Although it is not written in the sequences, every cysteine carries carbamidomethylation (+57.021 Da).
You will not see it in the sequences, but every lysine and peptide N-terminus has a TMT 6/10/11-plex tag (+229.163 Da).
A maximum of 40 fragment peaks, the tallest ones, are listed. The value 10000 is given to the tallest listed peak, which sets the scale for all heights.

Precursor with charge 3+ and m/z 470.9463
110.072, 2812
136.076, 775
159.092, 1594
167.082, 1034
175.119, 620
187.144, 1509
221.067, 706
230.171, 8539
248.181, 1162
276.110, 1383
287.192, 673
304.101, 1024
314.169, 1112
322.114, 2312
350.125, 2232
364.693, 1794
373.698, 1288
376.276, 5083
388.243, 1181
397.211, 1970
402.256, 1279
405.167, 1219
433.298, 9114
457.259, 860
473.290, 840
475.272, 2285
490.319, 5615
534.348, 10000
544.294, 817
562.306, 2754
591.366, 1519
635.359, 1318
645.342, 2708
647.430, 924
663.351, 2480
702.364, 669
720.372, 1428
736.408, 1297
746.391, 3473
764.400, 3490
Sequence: GTSSTTITGK
Confidence: 99%
PTMs: only the fixed ones
Monoisotopic mass: 1409.8132 Da
Mass error: +2.8 ppm
Matched intensity: 61%
Bonds covered: 9 of 9
From protein: Plasminogen (PLG, A0ABI7ZLQ3)
Position in protein: 389-398
Taxon: Felis catus
Observed mass: 1409.817 Da
Residues the ladder does not order: none
Ion assignments: y3 = 534.35; y2 = 433.30; tag ion = 230.17; y1 = 376.28; b6 = 764.40; b6-H2O = 746.39; b4 = 562.31; b5-H2O = 645.34; b5 = 663.35; b3 = 475.27; a5 = 635.36; a6 = 736.41; b2 = 388.24; y4 = 647.43; b3-H2O = 457.26; b4-H2O = 544.29; b1 = 287.19

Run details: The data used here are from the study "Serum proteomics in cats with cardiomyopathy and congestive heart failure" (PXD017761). The biological material was derived from Felis catus. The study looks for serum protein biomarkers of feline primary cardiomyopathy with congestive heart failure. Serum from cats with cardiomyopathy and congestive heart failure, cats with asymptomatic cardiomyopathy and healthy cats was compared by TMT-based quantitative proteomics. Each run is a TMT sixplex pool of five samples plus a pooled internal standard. Recorded for this sample: material: serum. Protease: trypsin. The peptides were measured on Q Exactive.